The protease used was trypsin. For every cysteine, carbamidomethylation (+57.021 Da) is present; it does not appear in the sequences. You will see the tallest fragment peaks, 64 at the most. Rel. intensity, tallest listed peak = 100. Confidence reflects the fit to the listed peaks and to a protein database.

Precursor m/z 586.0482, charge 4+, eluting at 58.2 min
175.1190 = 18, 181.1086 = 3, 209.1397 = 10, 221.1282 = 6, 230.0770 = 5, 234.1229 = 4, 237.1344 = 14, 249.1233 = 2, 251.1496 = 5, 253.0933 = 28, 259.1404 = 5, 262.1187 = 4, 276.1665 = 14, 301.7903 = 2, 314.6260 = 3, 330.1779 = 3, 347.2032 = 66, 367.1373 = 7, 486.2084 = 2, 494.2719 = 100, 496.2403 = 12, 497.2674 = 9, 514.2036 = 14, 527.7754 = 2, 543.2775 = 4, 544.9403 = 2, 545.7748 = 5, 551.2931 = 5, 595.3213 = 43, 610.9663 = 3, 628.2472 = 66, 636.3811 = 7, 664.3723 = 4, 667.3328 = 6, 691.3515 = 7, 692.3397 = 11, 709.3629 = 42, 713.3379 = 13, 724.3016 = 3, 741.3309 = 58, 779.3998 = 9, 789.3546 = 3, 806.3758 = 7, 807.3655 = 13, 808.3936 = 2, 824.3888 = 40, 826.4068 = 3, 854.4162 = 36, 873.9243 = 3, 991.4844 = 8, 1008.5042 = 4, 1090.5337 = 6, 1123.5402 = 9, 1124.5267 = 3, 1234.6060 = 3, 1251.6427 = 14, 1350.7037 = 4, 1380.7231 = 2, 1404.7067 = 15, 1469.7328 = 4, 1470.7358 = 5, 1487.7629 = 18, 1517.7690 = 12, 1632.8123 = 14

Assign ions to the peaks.
y1 (175.1190) | y2 (276.1665) | y3 (347.2032) | y4 (494.2719) | y5 (595.3213) | y6 (709.3629) | y7 (824.3888) | y9 (1008.5042) | y10 (1123.5402) | y11 (1251.6427) | y12 (1350.7037) | y13 (1487.7629) | b2 (253.0933) | b4 (367.1373) | b5 (514.2036) | b6 (628.2472) | b6++ (314.6260) | b7 (741.3309) | b8 (854.4162) | b9 (991.4844) | b9++ (496.2403) | b10 (1090.5337) | b10++ (545.7748) | b12++ (667.3328) | b13 (1404.7067) | b14 (1517.7690) | b15 (1632.8123) | b15+++ (544.9403) | b16++ (873.9243) | y2-NH3 (259.1404) | y3-NH3 (330.1779) | y6-H2O (691.3515) | y6-NH3 (692.3397) | y7-H2O (806.3758) | y7-NH3 (807.3655) | y11-NH3 (1234.6060) | y13-H2O (1469.7328) | y13-NH3 (1470.7358) | b7-NH3 (724.3016) | b15-NH3++ (808.3936) | a5 (486.2084) | a7 (713.3379) | internal-HV-CO (209.1397) | internal-TF-CO (221.1282) | internal-DN (230.0770) | internal-FN-CO (234.1229) | internal-HV (237.1344) | internal-TF (249.1233) | internal-IH (251.1496) | internal-FN (262.1187)

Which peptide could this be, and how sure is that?
HDGGFNIIHVKDALDNTFATR
Match confidence: 99%
Also possible: none found

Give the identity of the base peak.
m/z 494.2719 represents y4, namely the last 4 residues (FATR), charge 1+.

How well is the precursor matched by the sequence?
Theoretical m/z 586.0475; mass error +1.1 ppm.

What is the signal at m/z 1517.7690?
The ion observed at m/z 1517.7690 is b14. It represents the first 14 residues (HDGGFNIIHVKDAL), charge 1+.